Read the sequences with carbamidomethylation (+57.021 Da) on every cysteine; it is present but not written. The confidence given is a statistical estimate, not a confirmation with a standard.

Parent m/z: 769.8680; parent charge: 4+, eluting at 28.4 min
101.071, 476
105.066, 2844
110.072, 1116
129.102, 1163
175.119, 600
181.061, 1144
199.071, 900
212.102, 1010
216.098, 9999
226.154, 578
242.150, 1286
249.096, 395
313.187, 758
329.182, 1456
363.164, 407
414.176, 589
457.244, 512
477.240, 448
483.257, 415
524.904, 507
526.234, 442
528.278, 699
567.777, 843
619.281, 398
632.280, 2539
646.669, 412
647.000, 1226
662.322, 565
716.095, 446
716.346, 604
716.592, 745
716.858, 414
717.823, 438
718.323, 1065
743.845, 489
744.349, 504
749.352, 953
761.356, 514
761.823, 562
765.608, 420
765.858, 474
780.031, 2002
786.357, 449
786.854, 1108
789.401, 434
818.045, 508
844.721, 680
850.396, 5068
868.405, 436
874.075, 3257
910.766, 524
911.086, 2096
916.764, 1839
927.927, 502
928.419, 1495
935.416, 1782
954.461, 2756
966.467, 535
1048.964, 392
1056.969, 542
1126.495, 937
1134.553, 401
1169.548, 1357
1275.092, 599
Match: SQIQAPNPKQEPWHGEN(deam)AKGESGQSTNR
Confidence: 0.95
Modified residues: deamidation on N17
Precursor error: +1.1 ppm
Intensity explained: 70%
Bond coverage: 16 of 27
Protein: Semenogelin-1 (SEMG1, P04279)
Position in protein: 386-413
Species: Homo sapiens
Observed mass: 3075.443 Da
Order taken from the database: S1-Q2, P8-K9, Q10-E11, P12-W13, G15-N17, A18-K19, G20-E21, G23-Q24, S25-N27
Assigned peaks: {"101.071": "immonium Q", "110.072": "immonium H", "175.119": "y(1)", "199.071": "b(2)-NH3", "212.102": "int. PN", "216.098": "b(2)", "226.154": "int. PK", "242.150": "int. QI", "313.187": "int. IQA", "329.182": "b(3)", "457.244": "b(4)", "477.240": "y(4)", "483.257": "int. PKQE", "524.904": "y(15)+++", "528.278": "b(5)", "567.777": "y(11)++", "619.281": "y(17)+++", "662.322": "y(6)", "716.095": "y(26)++++", "716.346": "y(26)++++ isotope", "716.592": "y(26)++++ 2nd isotope", "718.323": "y(14)++", "749.352": "y(7)", "765.608": "p-NH3++++", "765.858": "p-NH3++++ isotope", "780.031": "y(21)+++", "786.854": "y(15)++", "818.045": "y(22)+++", "850.396": "y(23)+++", "874.075": "y(24)+++", "916.764": "y(25)+++", "928.419": "y(17)++", "935.416": "y(9)", "954.461": "y(26)+++", "1056.969": "y(19)++", "1134.553": "y(11)", "1169.548": "y(21)++", "1275.092": "y(23)++"}

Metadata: The sample analysed here came from Homo sapiens. Sample conditions: material: ejaculated spermatozoa. The proteins were cleaved with trypsin. Precursor fragmentation: HCD.